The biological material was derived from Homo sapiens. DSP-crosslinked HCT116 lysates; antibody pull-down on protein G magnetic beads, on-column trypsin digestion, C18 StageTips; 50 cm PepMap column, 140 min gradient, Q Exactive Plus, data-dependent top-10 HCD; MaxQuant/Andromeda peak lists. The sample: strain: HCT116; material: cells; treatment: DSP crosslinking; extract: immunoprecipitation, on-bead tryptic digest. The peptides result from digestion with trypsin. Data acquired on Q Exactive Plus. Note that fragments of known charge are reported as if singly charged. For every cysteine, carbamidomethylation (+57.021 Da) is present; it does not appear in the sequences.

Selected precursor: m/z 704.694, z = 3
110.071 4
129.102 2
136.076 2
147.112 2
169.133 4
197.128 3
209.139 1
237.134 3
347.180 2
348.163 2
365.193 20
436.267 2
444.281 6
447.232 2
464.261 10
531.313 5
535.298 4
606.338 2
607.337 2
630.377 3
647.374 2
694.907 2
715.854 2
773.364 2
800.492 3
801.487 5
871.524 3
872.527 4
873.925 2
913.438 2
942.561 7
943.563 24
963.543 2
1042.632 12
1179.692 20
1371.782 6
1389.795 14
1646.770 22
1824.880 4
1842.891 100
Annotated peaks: {"y1+ +K": 147.112, "y14++": 715.854, "y15++ +D": 773.364, "y16+ +T": 1646.770, "y18+ +PV": 1842.891, "y18-H2O+": 1824.880, "y18-NH3++": 913.438, "a2+": 129.102, "int PV-CO": 169.133, "int PV": 197.128}
Putative peptide: VGIPVTDENGNRLGESANAAK
Conf.: 0.90
Also possible: none
Monoisotopic mass: 2111.0607 Da | Matched intensity: 45% | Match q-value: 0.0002 | Protein: Sideroflexin-1 (SFXN1, Q9H9B4) | Protein's organism: Homo sapiens | Precursor neutral mass: 2111.060 Da